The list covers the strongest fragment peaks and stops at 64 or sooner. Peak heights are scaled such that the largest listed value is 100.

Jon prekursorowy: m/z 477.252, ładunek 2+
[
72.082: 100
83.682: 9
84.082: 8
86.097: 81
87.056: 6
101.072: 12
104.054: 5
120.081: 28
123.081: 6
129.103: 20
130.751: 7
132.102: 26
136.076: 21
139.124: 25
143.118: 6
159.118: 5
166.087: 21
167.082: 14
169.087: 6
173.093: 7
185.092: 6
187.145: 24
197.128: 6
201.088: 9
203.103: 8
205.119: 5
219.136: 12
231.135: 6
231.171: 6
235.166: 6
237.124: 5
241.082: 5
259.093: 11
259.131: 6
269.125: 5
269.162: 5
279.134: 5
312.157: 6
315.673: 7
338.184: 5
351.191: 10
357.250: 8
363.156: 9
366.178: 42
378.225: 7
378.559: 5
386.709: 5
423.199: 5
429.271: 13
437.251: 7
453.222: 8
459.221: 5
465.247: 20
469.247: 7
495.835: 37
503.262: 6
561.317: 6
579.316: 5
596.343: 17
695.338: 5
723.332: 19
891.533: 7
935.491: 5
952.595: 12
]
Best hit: EEVPPGNVL, probability 0.98
Modified residues: none | Chemical formula: C42H68N10O15 | Calculated mass: 952.4866 Da | Intensity explained: 42% | Backbone bonds with an ion: 4 of 8 | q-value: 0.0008 | Observed mass: 952.489 Da | Order taken from the database: P4-N7
Fragment assignments:
  132.102 y1
  231.171 y2
  596.343 y6
  259.093 b2
  723.332 b7
  579.316 y6-NH3
  241.082 b2-H2O
  695.338 a7
  269.125 internal-PGN
  366.178 internal-PPGN
  465.247 internal-PPGNV
  72.082 immonium V
  86.097 immonium L/I
  87.056 immonium N

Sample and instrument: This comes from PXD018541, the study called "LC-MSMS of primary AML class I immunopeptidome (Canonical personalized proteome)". Biological source: Homo sapiens. Sample conditions: material: xenograft tumor from NSG mouse; clinical group: acute myeloid leukemia; extract: MHC class I peptides. Which protease was used? None; the peptides were measured undigested. Tandem mass spectra were obtained on Q Exactive HF.